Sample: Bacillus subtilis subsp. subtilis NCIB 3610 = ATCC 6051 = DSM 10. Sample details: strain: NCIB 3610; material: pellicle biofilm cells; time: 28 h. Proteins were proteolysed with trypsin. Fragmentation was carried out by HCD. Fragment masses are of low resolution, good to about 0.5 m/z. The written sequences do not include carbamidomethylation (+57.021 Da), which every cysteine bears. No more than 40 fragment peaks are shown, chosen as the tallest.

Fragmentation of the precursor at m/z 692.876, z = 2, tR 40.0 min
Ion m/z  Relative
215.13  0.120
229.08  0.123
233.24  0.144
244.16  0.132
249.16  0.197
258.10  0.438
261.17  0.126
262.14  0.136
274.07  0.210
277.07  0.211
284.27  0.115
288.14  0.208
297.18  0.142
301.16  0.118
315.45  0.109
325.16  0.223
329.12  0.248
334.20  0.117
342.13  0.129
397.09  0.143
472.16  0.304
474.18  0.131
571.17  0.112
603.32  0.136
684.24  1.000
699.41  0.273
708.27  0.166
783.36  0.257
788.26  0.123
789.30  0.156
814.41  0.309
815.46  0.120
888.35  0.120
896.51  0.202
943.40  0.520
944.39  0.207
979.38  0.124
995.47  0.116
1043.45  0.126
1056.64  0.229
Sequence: GEAAIEN(deam)GQLILR [very high]
Chemical formula: C59H101N17O21
Backbone bonds with an ion: 6 of 12
From protein: Putative dipeptidase YtjP (ytjP, O34944)
Residues: 249-261
Protein's organism: Bacillus subtilis
Precursor neutral mass: 1383.737 Da
Labelled peaks: 258.10 = b3, 288.14 = y2, 301.16 = a4, 329.12 = b4, 472.16 = y8 2+, 571.17 = b6, 684.24 = p-H2O 2+, 699.41 = y6, 814.41 = y7, 815.46 = y7 isotope, 943.40 = y8, 944.39 = y8 isotope, 1056.64 = y9